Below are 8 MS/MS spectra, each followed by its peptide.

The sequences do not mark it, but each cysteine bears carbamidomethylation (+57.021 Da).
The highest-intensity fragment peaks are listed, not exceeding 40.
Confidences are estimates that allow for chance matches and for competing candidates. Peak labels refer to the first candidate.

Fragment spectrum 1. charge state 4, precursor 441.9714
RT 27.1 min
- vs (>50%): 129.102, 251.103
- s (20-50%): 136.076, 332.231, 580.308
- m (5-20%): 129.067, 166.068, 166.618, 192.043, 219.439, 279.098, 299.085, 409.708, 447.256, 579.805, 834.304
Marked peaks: 332.231 -> y3 +GKK; 166.618 -> y3++; 447.256 -> y4 +D; 409.708 -> y7++ +GWQ; 579.805 -> y10++ +PSR; 279.098 -> b2 +DY; 129.102 -> y1-H2O; 251.103 -> a2; 136.076 -> imm Y
Peptide matches:
* DYEKAPSRGWQDGKK (90%)
Protein: 28S ribosomal protein S17, mitochondrial (LOC113504861, A0A7E5WQV5)
Residues: 125-139
Precursor neutral mass: 1763.856 Da

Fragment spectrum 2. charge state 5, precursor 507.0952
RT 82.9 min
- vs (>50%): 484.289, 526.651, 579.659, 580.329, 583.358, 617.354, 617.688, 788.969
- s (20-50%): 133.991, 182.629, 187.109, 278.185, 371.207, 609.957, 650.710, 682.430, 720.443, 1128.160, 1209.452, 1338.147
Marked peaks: 720.443 -> y13++; 788.969 -> y14++ +H; 579.659 -> y15+++ +C; 617.354 -> y16+++ +L; 371.207 -> b3 +DVR; 484.289 -> b4 +L; 583.358 -> b5 +V; 682.430 -> b6 +V; 187.109 -> a2; 617.688 -> y16+++ isotope
Peptide matches:
* DVRLVVLCHDRPTVTLLKRVAA (90%)
Protein: Zinc finger RNA-binding protein isoform X1 (LOC113503285, A0A7E5WJM6)
Residues: 655-676
Precursor neutral mass: 2530.440 Da

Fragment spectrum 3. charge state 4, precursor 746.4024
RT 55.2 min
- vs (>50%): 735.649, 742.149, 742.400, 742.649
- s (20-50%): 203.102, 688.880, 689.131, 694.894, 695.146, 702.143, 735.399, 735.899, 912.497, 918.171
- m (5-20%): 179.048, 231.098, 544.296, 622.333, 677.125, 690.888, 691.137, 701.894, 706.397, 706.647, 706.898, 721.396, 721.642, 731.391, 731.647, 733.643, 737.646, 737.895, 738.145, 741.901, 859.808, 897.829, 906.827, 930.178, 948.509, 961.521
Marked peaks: 179.048 -> y1 +C; 948.509 -> y15++; 918.171 -> y23+++; 688.880 -> y23++++; 231.098 -> b2 +TE; 544.296 -> b10++; 622.333 -> b16+++; 721.396 -> b19+++ +LLA; 203.102 -> a2; 741.901 -> precursor-H2O++++; 742.149 -> precursor-NH3++++; 689.131 -> y23++++ isotope; 742.400 -> precursor-NH3++++ isotope; 742.649 -> precursor-NH3++++ 2nd isotope
Peptide matches:
* TEGTATIRTRKFMTNRLLARKQMVC (90%)
Protein: 40S ribosomal protein S24 (LOC113494829, A0A7E5VLP1)
Residues: 2-26
Precursor neutral mass: 2981.580 Da

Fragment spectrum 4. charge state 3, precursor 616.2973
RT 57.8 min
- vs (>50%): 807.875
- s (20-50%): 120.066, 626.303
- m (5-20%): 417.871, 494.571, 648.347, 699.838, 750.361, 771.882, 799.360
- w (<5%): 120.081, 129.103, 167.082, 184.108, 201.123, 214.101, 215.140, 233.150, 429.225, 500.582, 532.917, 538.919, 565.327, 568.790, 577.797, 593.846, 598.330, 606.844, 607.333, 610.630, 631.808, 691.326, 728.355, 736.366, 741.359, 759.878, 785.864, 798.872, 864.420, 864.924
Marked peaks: 120.066 -> y1 +T; 233.150 -> y2 +L; 568.790 -> b9++; 626.303 -> b10++ +D; 699.838 -> b11++ +F; 750.361 -> b12++ +T; 807.875 -> b13++ +D; 864.420 -> b14++ +L; 215.140 -> y2-H2O; 728.355 -> b6-H2O; 691.326 -> b11-NH3++; 741.359 -> b12-H2O++; 798.872 -> b13-H2O++; 799.360 -> b13-NH3++; 610.630 -> precursor-NH3+++; 120.081 -> imm F; 864.924 -> b14++ isotope
Peptide matches:
* DTHHRVRAYDFTDLT (90%)
Protein: WD repeat-containing protein 26 (LOC113497806, A0A7E5VZ16)
Residues: 409-423
Precursor neutral mass: 1845.870 Da

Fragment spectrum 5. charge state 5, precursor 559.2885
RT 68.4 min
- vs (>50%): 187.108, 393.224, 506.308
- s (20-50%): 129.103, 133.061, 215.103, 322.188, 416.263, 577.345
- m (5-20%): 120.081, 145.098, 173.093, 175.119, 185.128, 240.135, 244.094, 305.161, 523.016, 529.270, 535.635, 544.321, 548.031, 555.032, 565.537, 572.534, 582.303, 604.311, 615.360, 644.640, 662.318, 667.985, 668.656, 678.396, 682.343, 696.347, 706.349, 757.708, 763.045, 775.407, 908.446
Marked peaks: 175.119 -> y1 +R; 322.188 -> y2 +F; 393.224 -> y3 +A; 506.308 -> y4 +L; 577.345 -> y5 +A; 678.396 -> y6 +T; 215.103 -> b2 +DV; 667.985 -> b17+++; 763.045 -> b20+++ +ITA; 305.161 -> y2-NH3; 187.108 -> a2; 145.098 -> int. TA-CO; 173.093 -> int. TA; 185.128 -> int. AI; 120.081 -> imm F
Peptide matches:
* DVEKGTLEREYCGHQKAITALAFR (90%)
Protein: Target of rapamycin complex subunit lst8 (LOC113501701, A0A7E5WE25)
Residues: 287-310
Precursor neutral mass: 2791.406 Da

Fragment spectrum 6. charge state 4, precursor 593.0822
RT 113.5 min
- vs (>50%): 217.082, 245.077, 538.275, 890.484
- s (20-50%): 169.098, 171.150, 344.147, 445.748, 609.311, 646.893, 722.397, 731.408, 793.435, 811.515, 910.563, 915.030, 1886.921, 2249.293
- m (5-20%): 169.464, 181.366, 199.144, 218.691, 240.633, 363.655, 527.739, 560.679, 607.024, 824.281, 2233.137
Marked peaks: 538.275 -> y4; 609.311 -> y5 +A; 722.397 -> y6 +L; 793.435 -> y7 +A; 890.484 -> y8 +P; 445.748 -> y8++; 245.077 -> b2 +DE; 344.147 -> b3 +V; 731.408 -> b13-H2O++; 217.082 -> a2; 169.098 -> int. PA; 171.150 -> int. VV-CO; 199.144 -> int. VV
Peptide matches:
* DEVVVLWRLAALNPALAPHER (90%)
Protein: Zinc finger SWIM domain-containing protein 8-like (LOC113500792, A0A7E5WA18)
Residues: 254-274
Precursor neutral mass: 2368.300 Da

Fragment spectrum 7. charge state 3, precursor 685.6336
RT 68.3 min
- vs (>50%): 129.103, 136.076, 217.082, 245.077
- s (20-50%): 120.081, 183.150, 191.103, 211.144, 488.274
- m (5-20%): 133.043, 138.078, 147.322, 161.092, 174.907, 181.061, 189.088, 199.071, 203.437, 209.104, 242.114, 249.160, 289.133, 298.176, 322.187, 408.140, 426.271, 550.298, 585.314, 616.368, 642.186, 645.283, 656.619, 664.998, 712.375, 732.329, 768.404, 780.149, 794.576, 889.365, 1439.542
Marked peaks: 191.103 -> y2 +TA; 488.274 -> y5 +PLS; 616.368 -> y6 +K; 732.329 -> y13++; 245.077 -> b2 +DE; 408.140 -> b3 +Y; 889.365 -> b7; 1439.542 -> b12; 217.082 -> a2; 161.092 -> int. ST-CO; 183.150 -> int. PL-CO; 189.088 -> int. ST; 209.104 -> int. AH; 211.144 -> int. PL; 298.176 -> int. PLS; 322.187 -> int. IAH; 426.271 -> int. KPLS; 133.043 -> imm C(cam); 136.076 -> imm Y
Peptide matches:
* DEYIAHCMSSNMKPLSTA (90%)
Protein: Uncharacterized protein LOC113493551 isoform X1 (LOC113493551, A0A7E5VGK8)
Residues: 174-191
Precursor neutral mass: 2053.879 Da

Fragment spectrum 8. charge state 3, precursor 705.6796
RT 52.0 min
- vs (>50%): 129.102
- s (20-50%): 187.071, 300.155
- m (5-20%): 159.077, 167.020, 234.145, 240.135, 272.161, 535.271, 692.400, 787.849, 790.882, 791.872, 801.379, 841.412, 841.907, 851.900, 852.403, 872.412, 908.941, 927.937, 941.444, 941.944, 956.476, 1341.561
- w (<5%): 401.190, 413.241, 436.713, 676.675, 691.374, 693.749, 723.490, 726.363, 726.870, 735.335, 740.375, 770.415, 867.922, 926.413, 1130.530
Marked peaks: 234.145 -> y2 +KS; 535.271 -> y5 +TAE; 801.379 -> y7 +HE; 401.190 -> y7++; 872.412 -> y8 +A; 436.713 -> y8++; 787.849 -> y15++; 851.900 -> y16++ +K; 187.071 -> b2 +DA; 300.155 -> b3 +L; 413.241 -> b4 +L; 956.476 -> b9; 1130.530 -> b11 +SS; 726.363 -> b14++ +LAH; 790.882 -> b15++ +E; 841.412 -> b16++ +T; 941.444 -> b18++ +AE; 867.922 -> b17-H2O++; 159.077 -> a2; 272.161 -> a3; 726.870 -> b14++ isotope; 841.907 -> b16++ isotope; 852.403 -> y16++ isotope; 941.944 -> b18++ isotope
Peptide matches:
* DALLKDANDSSLAHETAEKS (99%)
Protein: Zinc finger MYM-type protein 3 isoform X1 (LOC113499467, A0A7E5W553)
Residues: 317-336
Precursor neutral mass: 2114.017 Da

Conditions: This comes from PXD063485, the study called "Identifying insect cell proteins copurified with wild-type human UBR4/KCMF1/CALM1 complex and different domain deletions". Sample origin: Trichoplusia ni. Sample details: strain: High Five cells; material: purified recombinant human UBR4/KCMF1/CALM1 complex with copurified insect proteins; extract: HisTrap affinity and size-exclusion purification. Proteolysis: Asp-N. Mass spectrometer Orbitrap Exploris 480, fragmentation HCD.